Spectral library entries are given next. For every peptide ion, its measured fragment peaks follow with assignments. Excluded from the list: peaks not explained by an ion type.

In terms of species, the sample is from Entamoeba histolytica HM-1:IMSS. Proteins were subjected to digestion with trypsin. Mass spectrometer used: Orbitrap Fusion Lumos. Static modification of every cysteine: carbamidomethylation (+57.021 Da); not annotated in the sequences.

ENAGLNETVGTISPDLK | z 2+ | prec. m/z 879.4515
186.0871  6 = int NA
213.0875  10 = int PD
216.0983  7 = a2
226.0825  30 = b2-H2O
243.1085  7 = int NAG
244.0930  41 = b2
260.1971  37 = y2
285.1557  9 = int GLN
297.1194  32 = b3-H2O
300.1196  7 = int SPD
315.1301  12 = b3
326.1709  9 = int PDL
354.1410  45 = b4-H2O
355.1230  11 = b4-NH3
356.1932  7 = int NAGL
372.1514  18 = b4
375.2248  5 = y3
413.2025  7 = int ISPD
454.2657  6 = y4-H2O
457.2414  12 = a5
467.2253  13 = b5-H2O
468.2079  8 = b5-NH3
472.2767  79 = y4
485.2362  11 = b5
541.2995  6 = y5-H2O
559.3083  79 = y5
582.2524  8 = b6-NH3
672.3929  18 = y6
710.3120  10 = b7-H2O
711.2930  8 = b7-NH3
773.4415  15 = y7
812.3445  5 = b8-NH3
812.4492  7 = y8-H2O
830.4610  100 = y8
929.5301  47 = y9
1012.5642  6 = y10-H2O
1030.5769  57 = y10
1141.6121  9 = y11-H2O
1159.6190  33 = y11
1255.6462  7 = y12-H2O
1256.6453  9 = y12-NH3
1273.6628  60 = y12
1386.7450  11 = y13
1443.7645  23 = y14
1514.8038  7 = y15
Assignment confidence: 0.99